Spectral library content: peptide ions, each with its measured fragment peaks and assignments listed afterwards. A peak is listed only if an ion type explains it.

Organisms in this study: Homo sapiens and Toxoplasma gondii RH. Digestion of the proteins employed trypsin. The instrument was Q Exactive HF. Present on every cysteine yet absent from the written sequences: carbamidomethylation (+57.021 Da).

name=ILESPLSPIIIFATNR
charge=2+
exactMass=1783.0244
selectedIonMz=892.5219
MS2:
120.081;1 [imm(F)]
175.119;1 [y1]
183.150;1 [internal PL-CO]
199.181;3 [a2]
211.145;1 [internal PL]
227.176;3 [b2]
233.165;2 [internal IF-CO]
261.161;1 [internal IF]
280.167;2 [internal SPL-H2O]
298.176;3 [internal SPL]
330.167;1 [internal LES]
356.219;1 [b3]
411.263;2 [internal LSPI]
461.250;2 [y4]
557.323;1 [y10-H2O++]
608.316;6 [y5]
721.397;7 [y6]
834.484;5 [y7]
1044.624;100 [y9]
1131.657;56 [y10]
1244.745;10 [y11]
1341.798;95 [y12]
1428.816;23 [y13]
Certainty: very strong

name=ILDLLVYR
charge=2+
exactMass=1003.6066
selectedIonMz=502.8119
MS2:
136.076;1 [imm(Y)]
175.119;5 [y1]
199.181;6 [a2]
201.124;2 [internal LD-CO]
227.176;2 [b2]
229.119;1 [internal LD]
321.157;3 [y2-NH3]
338.183;2 [y2]
342.203;9 [b3]
420.225;2 [y3-NH3]
437.254;5 [y3]
441.270;2 [internal DLLV]
550.337;12 [y4]
663.421;35 [y5]
778.447;100 [y6]
891.529;43 [y7]
Certainty: very strong